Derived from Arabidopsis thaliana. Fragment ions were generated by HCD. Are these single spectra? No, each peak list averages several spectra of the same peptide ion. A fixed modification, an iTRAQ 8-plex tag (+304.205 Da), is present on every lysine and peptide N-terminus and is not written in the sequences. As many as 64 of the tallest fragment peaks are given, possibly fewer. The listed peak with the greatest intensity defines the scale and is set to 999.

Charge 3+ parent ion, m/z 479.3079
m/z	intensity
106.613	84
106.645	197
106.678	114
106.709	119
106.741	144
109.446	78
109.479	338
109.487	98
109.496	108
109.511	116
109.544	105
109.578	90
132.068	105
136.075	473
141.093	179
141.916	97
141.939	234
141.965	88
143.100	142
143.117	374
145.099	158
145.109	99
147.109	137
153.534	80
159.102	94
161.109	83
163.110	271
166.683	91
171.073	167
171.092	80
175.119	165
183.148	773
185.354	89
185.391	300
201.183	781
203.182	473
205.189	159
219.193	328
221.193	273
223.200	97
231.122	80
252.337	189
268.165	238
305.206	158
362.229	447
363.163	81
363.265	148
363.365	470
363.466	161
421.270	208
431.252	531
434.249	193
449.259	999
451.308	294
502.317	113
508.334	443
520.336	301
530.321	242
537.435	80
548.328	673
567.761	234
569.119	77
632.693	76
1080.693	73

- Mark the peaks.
  y1 +K at 451.308, y2 +G at 508.334, b1 +G at 362.229, b2 +S at 449.259, b3 +V at 548.328, b2-H2O at 431.252, b3-H2O at 530.321, a2 at 421.270, a3 at 520.336, internal PIG at 268.165, intact tag at 305.206

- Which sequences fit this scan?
  GSVPIGIGK (prob. 99%)